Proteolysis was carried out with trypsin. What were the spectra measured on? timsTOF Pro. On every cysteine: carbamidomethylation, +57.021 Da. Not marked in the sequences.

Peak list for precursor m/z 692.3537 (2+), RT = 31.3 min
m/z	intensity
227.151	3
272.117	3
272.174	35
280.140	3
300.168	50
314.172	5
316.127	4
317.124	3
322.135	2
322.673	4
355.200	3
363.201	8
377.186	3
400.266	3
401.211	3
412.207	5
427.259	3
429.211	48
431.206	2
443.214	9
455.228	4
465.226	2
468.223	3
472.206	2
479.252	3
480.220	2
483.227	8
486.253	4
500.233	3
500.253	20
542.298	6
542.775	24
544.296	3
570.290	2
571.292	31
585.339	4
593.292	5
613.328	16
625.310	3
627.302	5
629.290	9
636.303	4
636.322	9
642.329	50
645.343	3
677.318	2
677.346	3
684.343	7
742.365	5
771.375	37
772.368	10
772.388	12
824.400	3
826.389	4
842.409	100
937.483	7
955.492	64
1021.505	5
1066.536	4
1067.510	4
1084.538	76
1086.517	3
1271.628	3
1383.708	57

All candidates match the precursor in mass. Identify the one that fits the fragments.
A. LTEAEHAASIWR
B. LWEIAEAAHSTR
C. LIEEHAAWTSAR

B - LWEIAEAAHSTR. Matched b and y ions stand at 1 for A, 15 for B and 0 for C.

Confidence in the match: 0.99
Fragment ions:
a2 272.174
int. AAH 280.140
b2 300.168
int. EIA 314.172
int. WE 316.127
y3 363.201
y7-18^2+ 377.186
a3 401.211
b3 429.211
int. EIAE 443.214
y4-17 483.227
y4 500.253
b4 542.298
y10^2+ 542.775
y5 571.292
a5 585.339
b5 613.328
y6-17 625.310
y11-17^2+ 627.302
y6 642.329
b6 742.365
y7 771.375
y8-18 824.400
y8 842.409
y9-18 937.483
y9 955.492
b9 1021.505
y10-18 1066.536
y10-17 1067.510
y10 1084.538